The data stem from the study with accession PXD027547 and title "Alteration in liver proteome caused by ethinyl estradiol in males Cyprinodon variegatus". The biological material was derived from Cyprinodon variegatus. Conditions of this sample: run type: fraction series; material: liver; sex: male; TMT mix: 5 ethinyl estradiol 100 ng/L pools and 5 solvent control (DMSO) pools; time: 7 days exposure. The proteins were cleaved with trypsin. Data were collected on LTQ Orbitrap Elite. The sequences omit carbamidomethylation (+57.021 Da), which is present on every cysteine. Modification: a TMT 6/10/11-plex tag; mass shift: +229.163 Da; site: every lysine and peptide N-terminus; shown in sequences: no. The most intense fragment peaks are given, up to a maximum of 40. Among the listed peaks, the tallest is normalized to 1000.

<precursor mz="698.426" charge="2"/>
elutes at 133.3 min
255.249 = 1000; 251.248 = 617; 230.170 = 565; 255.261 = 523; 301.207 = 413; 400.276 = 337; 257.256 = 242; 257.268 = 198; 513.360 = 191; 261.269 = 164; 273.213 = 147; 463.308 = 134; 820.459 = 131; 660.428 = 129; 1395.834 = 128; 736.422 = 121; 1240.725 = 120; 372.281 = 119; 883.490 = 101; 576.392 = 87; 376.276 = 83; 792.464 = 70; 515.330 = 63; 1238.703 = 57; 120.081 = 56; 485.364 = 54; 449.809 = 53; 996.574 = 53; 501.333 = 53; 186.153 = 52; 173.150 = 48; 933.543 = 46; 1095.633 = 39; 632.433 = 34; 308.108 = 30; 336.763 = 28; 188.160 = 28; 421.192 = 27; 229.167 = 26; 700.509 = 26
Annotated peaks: 230.170 [tag ion], 301.207 [b1], 400.276 [b2], 513.360 [b3], 273.213 [a1], 463.308 [y2], 820.459 [b5], 660.428 [b4], 1395.834 [prec], 736.422 [y4], 372.281 [a2], 883.490 [y5], 576.392 [y3], 376.276 [y1], 792.464 [a5], 120.081 [imm F], 485.364 [a3], 996.574 [y6], 933.543 [b6], 1095.633 [y7], 632.433 [a4], 421.192 [int LFC]
Putative peptide: AVLFCLSK
Certainty: firm
PTMs: only the fixed ones | Calculated monoisotopic mass: 1394.8361 Da | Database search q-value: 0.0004 | Source protein: Cofilin 1 (A0A3Q2ED30) | Species: Cyprinodon variegatus | Precursor neutral mass: 1394.837 Da | Stretches of unproven order: none